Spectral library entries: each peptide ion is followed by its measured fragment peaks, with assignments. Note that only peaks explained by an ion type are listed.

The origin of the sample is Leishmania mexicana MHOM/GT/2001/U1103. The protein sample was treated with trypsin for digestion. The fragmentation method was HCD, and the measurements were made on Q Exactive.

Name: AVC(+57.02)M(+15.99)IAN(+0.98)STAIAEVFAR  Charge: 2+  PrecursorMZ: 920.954
229.130[29] "y2-NH3"
233.131[103] "M(+15.99)I-CO internal"
246.156[67] "y2"
260.106[38] "VC(+57.02) internal"
261.126[48] "M(+15.99)I internal"
300.155[40] "IAN(+0.98) internal"
308.073[553] "C(+57.02)M(+15.99) internal"
331.143[453] "b3"
376.197[62] "y3-NH3"
393.223[162] "y3"
407.141[43] "VC(+57.02)M(+15.99) internal"
421.157[243] "C(+57.02)M(+15.99)I internal"
478.178[210] "b4"
492.191[114] "C(+57.02)M(+15.99)IA internal"
492.292[255] "y4"
527.264[49] "b5-CH4SO"
563.271[81] "a5"
591.262[65] "b5"
598.300[38] "b6-CH4SO"
621.337[88] "y5"
692.372[269] "y6"
805.455[149] "y7"
876.492[185] "y8"
977.540[259] "y9"
1064.572[627] "y10"
1161.589[67] "y11-H2O"
1162.569[94] "y11-NH3"
1179.602[788] "y11"
1232.625[131] "y12-H2O"
1250.642[1000] "y12"
1345.713[38] "y13-H2O"
1363.724[271] "y13"
1446.758[116] "y14-CH4SO"
1606.790[29] "y15-CH4SO"
Conf.: firm, 98%

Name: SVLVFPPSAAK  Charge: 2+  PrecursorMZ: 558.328
185.093[16] "PS internal"
185.165[169] "VL-CO internal"
187.108[475] "b2"
195.113[19] "PP internal"
213.159[114] "VL internal"
217.133[114] "FP-CO internal"
218.150[24] "y2"
219.149[31] "VF-CO internal"
238.118[27] "PSA-H2O internal"
245.128[86] "FP internal"
247.143[30] "VF internal"
256.129[37] "PSA internal"
282.145[52] "PPS internal"
282.181[16] "b3-H2O"
285.666[41] "y6++"
289.187[33] "y3"
300.192[317] "b3"
327.167[46] "PSAA internal"
342.181[16] "FPP internal"
353.182[93] "PPSA internal"
358.210[23] "y4-H2O"
376.218[50] "y4"
399.259[26] "b4"
424.218[119] "PPSAA internal"
429.213[17] "FPPS internal"
455.260[21] "y5-H2O"
473.271[262] "y5"
552.315[110] "y6-H2O"
570.325[1000] "y6"
699.378[34] "y7-H2O"
717.393[365] "y7"
816.461[59] "y8"
929.550[48] "y9"
Conf.: firm, 99%

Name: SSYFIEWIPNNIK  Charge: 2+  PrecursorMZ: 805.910
212.103[148] "PN internal"
215.139[29] "IE-CO internal"
223.107[39] "SY-CO internal"
229.094[37] "NN internal"
233.165[154] "FI-CO internal"
243.134[77] "IE internal"
251.102[40] "SY internal"
260.197[45] "y2"
261.160[92] "FI internal"
283.144[181] "YF-CO internal"
288.133[35] "EW-CO internal"
298.118[44] "EW-H2O internal"
311.139[125] "YF internal"
316.128[78] "EW internal"
320.124[562] "b3-H2O"
326.145[451] "PNN internal"
338.134[296] "b3"
342.177[26] "NNI internal"
357.213[49] "y3-NH3"
374.239[174] "y3"
380.160[35] "SYF-H2O internal"
390.202[97] "FIE internal"
398.169[40] "SYF internal"
424.222[23] "YFI internal"
429.213[85] "IEW internal"
439.232[226] "IPNN internal"
467.190[40] "b4-H2O"
471.258[47] "y4-NH3"
485.203[93] "b4"
488.283[58] "y4"
568.309[199] "y5-NH3"
576.279[29] "FIEW internal"
585.335[1000] "y5"
681.394[24] "y6-NH3"
698.419[125] "y6"
884.498[75] "y7"
995.531[22] "y8-H2O"
996.539[27] "y8-H2O 13C"
1013.546[71] "y8"
1126.624[23] "y9"
Conf.: firm, 99%